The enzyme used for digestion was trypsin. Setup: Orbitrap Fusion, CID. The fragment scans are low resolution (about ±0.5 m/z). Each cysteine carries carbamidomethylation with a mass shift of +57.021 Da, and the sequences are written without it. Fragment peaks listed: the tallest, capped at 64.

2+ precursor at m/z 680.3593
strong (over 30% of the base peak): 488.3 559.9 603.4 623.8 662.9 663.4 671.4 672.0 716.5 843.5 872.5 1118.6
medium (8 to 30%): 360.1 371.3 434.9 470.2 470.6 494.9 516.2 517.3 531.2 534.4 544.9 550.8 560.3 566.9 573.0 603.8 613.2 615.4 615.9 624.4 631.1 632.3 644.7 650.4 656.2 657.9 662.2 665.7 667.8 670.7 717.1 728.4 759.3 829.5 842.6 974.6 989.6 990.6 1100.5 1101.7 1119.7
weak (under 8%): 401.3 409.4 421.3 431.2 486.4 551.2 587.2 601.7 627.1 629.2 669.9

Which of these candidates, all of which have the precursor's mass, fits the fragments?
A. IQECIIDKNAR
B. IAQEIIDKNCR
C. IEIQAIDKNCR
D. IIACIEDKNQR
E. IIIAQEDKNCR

(A)

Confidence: very strong
What each peak is: y4 at 488.3; y5 +D at 603.4; y6 +I at 716.5; y7 +I at 829.5; y8 +C at 989.6; y9 +E at 1118.6; y9^2+ at 559.9; y10^2+ +Q at 623.8; b3 +IQE at 371.3; b4 +C at 531.2; b7 +IID at 872.5; y8-18^2+ at 486.4; prec-18^2+ at 671.4; y8 13C at 990.6; y9 13C at 1119.7